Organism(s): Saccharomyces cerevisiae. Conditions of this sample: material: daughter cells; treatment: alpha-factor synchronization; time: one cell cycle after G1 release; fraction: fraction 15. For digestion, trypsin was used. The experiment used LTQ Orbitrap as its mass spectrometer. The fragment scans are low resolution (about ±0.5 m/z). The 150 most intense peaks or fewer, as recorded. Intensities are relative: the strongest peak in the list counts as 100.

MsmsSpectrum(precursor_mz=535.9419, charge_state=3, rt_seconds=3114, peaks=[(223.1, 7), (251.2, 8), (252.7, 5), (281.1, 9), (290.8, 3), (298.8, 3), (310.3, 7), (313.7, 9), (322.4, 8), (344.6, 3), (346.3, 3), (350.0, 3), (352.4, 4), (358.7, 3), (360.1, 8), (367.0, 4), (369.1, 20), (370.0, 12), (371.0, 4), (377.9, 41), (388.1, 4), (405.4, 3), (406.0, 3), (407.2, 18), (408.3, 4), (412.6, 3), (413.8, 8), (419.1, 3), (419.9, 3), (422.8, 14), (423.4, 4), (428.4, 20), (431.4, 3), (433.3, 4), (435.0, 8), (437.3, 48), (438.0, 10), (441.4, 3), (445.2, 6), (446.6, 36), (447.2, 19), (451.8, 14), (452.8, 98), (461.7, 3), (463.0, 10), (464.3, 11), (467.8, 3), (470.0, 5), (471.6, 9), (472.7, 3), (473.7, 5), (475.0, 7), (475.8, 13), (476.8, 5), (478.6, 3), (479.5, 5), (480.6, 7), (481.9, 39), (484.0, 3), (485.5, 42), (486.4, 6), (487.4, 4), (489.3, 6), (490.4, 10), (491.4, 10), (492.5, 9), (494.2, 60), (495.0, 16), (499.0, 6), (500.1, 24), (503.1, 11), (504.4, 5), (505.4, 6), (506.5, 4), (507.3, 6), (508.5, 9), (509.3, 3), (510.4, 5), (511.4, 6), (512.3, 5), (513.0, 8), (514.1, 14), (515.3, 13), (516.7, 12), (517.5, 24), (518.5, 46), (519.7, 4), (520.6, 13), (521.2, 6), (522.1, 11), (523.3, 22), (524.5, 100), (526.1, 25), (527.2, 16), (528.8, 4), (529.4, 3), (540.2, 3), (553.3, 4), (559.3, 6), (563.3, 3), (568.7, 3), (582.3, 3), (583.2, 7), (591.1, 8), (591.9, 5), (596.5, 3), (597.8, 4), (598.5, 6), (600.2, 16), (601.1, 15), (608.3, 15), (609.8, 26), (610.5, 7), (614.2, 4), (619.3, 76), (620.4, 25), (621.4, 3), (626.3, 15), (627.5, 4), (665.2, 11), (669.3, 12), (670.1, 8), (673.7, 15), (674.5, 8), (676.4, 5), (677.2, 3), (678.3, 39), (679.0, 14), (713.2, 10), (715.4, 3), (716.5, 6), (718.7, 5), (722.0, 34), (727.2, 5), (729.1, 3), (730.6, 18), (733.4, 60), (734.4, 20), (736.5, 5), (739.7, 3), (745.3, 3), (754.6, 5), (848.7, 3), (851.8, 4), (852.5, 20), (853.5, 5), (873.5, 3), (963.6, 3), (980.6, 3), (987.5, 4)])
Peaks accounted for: y7 at 852.5 | y8 at 980.6 | y10^2 at 609.8 | y11^2 at 678.3 | y11^3 at 452.8 | y12^2 at 722.0 | b2 at 251.2 | b3 at 388.1 | b4 at 489.3 | b5 at 626.3 | b6^2 at 377.9 | b12^3 at 485.5 | y12^3 or y8-18^2 at 481.9 | b5-18 or y5-17 at 608.3 | b5 isotope at 627.5 | y7 isotope at 853.5
Peptide candidates:
#1 YSHTHQLNPDFIK(+6.02) - 99%
Modifications: a heavy SILAC label on K13 | Chemical formula: C67[13C]6H106N20O21 | Theoretical neutral mass: 1604.8043 Da | Precursor error: -0.2 ppm | Matched intensity: 22% | Organism: Saccharomyces cerevisiae | Neutral mass: 1604.804 Da